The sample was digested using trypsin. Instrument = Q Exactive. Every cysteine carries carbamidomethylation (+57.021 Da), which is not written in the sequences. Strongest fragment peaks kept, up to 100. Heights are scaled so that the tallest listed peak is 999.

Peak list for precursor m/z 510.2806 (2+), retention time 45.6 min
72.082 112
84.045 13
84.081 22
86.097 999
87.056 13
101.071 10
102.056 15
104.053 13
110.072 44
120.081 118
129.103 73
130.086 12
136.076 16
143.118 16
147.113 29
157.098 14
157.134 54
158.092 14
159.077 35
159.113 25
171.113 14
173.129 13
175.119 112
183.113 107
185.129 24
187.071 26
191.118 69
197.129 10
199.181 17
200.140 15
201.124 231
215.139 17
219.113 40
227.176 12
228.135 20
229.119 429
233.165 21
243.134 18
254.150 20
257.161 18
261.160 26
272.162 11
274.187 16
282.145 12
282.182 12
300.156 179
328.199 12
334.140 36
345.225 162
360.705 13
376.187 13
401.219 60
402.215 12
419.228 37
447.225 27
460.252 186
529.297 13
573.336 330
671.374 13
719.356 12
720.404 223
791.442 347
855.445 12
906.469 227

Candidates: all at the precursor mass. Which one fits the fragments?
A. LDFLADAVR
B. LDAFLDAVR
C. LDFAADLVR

Which one? B, LDAFLDAVR. b and y ions matched in the spectrum: 8 for A, 12 for B and 8 for C.

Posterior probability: 0.99
Matched peaks: 72.082 immonium V, 86.097 immonium L/I, 120.081 immonium F, 143.118 internal AV-CO, 158.092 y(1)-NH3, 159.077 internal DA-CO, 171.113 internal AV, 175.119 y(1), 187.071 internal DA, 191.118 internal AF-CO, 201.124 a(2), 219.113 internal AF, 229.119 b(2), 233.165 internal FL-CO, 257.161 y(2)-NH3, 261.160 internal FL, 272.162 a(3), 274.187 y(2), 282.145 b(3)-H2O, 300.156 b(3), 328.199 y(3)-NH3, 334.140 internal DAF, 345.225 y(3), 360.705 y(6)++, 376.187 internal FLD, 419.228 a(4), 447.225 b(4), 460.252 y(4), 573.336 y(5), 720.404 y(6), 791.442 y(7), 906.469 y(8)